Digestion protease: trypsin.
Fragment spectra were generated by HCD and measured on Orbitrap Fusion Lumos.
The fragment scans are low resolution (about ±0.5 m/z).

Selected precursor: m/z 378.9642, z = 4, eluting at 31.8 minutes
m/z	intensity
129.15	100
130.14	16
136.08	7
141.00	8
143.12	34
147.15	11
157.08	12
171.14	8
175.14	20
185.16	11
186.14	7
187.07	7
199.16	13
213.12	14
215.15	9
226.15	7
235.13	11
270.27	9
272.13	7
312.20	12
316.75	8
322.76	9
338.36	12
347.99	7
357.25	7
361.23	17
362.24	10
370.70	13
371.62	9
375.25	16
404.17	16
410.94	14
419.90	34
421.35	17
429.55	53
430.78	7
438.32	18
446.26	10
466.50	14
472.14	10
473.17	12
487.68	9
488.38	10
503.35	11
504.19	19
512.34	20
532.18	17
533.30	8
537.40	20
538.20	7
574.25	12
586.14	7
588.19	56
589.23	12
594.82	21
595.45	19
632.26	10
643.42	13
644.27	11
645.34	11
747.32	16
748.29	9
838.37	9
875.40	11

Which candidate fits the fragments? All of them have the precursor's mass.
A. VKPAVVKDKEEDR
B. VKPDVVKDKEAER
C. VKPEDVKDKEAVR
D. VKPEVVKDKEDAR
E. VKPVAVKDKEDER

Choice B (VKPDVVKDKEAER).

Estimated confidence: very strong, 99%
Fragment matches: 175.14 = y1 | 375.25 = y3 | 504.19 = y4 | 632.26 = y5 | 747.32 = y6 | 875.40 = y7 | 438.32 = y7 2+ | 487.68 = y8 2+ | 537.40 = y9 2+ | 594.82 = y10 2+ | 643.42 = y11 2+ | 429.55 = y11 3+ | 472.14 = y12 3+ | 270.27 = b5 2+ | 157.08 = y1-H2O | 357.25 = y3-H2O | 748.29 = y6 M+1